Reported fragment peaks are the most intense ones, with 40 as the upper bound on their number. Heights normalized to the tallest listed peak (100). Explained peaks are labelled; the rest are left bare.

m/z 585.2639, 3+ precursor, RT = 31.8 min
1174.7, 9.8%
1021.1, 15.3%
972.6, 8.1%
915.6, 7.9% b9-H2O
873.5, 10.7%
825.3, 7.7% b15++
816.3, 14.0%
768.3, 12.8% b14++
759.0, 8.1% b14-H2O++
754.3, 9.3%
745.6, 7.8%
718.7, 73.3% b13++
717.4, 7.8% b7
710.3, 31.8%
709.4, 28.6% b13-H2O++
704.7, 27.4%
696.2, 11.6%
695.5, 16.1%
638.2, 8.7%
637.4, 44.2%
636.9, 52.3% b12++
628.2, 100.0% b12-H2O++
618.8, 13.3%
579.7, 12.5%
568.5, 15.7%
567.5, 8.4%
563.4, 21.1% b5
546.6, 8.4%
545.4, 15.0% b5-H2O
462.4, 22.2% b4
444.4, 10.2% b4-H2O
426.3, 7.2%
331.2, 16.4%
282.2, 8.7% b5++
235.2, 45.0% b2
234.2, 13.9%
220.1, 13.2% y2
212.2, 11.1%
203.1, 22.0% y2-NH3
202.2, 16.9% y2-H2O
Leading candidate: HPNITPGTDSHDYVNS (99%)
Modified residues: none | Chemical formula: C74H108N22O28 | Cleavages seen: 8 of 15 | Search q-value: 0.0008 | Residues whose order the peaks leave open: H1-P2, N3-I4, P6-G7, T8-D12

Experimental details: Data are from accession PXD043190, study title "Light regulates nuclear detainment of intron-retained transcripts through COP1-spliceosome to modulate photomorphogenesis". This one is from Arabidopsis thaliana. The sample: genotype: DCS4 overexpression (Flag tag); treatment: immunoprecipitation bait DCS4 (Flag tag). Peptides were produced with trypsin as the protease. Peptides were fragmented with HCD and the spectra were recorded on Orbitrap Fusion. Fragments were measured at unit resolution, so match them within 0.5 m/z.